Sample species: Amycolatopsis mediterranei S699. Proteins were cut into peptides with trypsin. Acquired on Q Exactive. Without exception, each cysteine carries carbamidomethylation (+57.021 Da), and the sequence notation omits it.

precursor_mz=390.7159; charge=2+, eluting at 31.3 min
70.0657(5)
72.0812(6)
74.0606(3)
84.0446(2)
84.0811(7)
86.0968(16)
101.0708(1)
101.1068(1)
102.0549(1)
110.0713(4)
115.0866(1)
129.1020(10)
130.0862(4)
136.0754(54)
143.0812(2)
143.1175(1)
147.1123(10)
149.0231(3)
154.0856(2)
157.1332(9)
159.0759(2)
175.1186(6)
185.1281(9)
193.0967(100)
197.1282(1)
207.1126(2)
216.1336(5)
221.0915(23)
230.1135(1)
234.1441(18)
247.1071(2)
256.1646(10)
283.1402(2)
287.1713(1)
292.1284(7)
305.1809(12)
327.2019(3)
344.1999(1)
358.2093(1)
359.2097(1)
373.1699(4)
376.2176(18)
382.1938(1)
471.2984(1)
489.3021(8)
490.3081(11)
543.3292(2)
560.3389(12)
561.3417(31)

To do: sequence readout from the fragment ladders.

The 2+ precursor at m/z 390.7159 corresponds to a neutral mass of 779.417 Da.

y series, C-terminal residue first, counted from water plus a proton (19.018):
y1 147.1123: +128.0945 = K
y2 234.1441: +87.0318 = S
y3 305.1809: +71.0368 = A
y4 376.2176: +71.0367 = A
y5 489.3021: +113.0845 = L/I
y6 560.3389: +71.0368 = A
Mass difference, last y ion to MH+: 220.09 = a gap that fits G + Y (order open)

We read the b series from the N-terminus, starting from a proton (1.007):
b2 221.0915: +220.0842 = a gap that fits G + Y (order open)
b3 292.1284: +71.0369 = A

Together the steps give [gap 220.0842]ALAASK, with each open stretch written as its mass. L is written for L/I.

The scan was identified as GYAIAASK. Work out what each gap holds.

Gap 220.0842 -> GY (220.085)
Total: 779.418 Da calculated, 779.417 Da from the precursor.

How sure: 0.99
Peak annotations:
- 147.1123: y1
- 234.1441: y2
- 305.1809: y3
- 376.2176: y4
- 489.3021: y5
- 560.3389: y6
- 221.0915: b2
- 292.1284: b3
- 129.1020: y1-18
- 130.0862: y1-17
- 216.1336: y2-18
- 287.1713: y3-18
- 358.2093: y4-18
- 193.0967: a2
- 115.0866: AA-28 internal
- 143.0812: AA internal
- 157.1332: AI-28 internal
- 159.0759: AS internal
- 185.1281: AI internal
- 230.1135: AAS internal
- 256.1646: AIA internal
- 327.2019: AIAA internal
- 84.0811: Imm-K-17
- 86.0968: Imm-L/I
- 101.1068: Imm-K
- 136.0754: Imm-Y